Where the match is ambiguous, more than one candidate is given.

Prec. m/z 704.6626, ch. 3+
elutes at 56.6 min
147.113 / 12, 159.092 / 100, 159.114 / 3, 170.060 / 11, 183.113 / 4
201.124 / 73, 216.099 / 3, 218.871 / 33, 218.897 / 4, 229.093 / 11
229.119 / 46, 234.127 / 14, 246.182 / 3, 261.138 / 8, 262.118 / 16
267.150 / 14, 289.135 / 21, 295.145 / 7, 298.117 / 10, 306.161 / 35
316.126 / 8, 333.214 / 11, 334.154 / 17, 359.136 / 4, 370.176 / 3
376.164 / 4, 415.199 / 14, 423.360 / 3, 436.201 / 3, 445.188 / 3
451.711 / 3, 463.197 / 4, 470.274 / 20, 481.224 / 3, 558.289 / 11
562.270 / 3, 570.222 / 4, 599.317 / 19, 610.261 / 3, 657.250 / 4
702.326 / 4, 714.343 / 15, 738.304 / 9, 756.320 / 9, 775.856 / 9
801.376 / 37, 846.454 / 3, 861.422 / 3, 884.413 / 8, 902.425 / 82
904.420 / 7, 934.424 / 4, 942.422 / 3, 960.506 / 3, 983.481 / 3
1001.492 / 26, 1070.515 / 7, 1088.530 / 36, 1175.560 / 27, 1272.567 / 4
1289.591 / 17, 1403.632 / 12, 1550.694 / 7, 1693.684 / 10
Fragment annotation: 147.113 -> y1, 159.092 -> immonium W, 201.124 -> a2, 229.093 -> NN internal, 229.119 -> b2, 246.182 -> y2, 262.118 -> FN internal, 267.150 -> FF-CO internal, 295.145 -> FF internal, 298.117 -> NNS-H2O internal, 306.161 -> WF-CO internal, 316.126 -> NNS internal, 333.214 -> y3, 334.154 -> WF internal, 376.164 -> FNN internal, 415.199 -> b3, 445.188 -> EWF-H2O internal, 451.711 -> y8^2, 463.197 -> EWF internal, 470.274 -> y4, 481.224 -> WFF internal, 562.270 -> b4, 599.317 -> y5, 702.326 -> y13^2, 714.343 -> y6, 775.856 -> y14^2, 801.376 -> y7, 884.413 -> y8-H2O, 902.425 -> y8, 983.481 -> y9-H2O, 1001.492 -> y9, 1070.515 -> y10-H2O, 1088.530 -> y10, 1175.560 -> y11, 1272.567 -> y12-NH3, 1289.591 -> y12, 1403.632 -> y13
Likeliest peptide: VEWFFNNSSVTSDEHSVK
Reliability: confident, 99%
Calculated monoisotopic mass: 2110.9596 Da
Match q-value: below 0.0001
From protein: Bent, isoform F (bt, D1YSG0)
Position in protein: 3531-3548
Protein's organism: Drosophila melanogaster

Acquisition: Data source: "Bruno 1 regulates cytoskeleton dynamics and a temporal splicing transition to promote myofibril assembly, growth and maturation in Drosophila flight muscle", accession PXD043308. In terms of species, the sample is from Drosophila melanogaster. The sample: material: flight muscle. The peptides result from digestion with trypsin. Fragmentation was carried out by HCD, with Q Exactive HF as the instrument.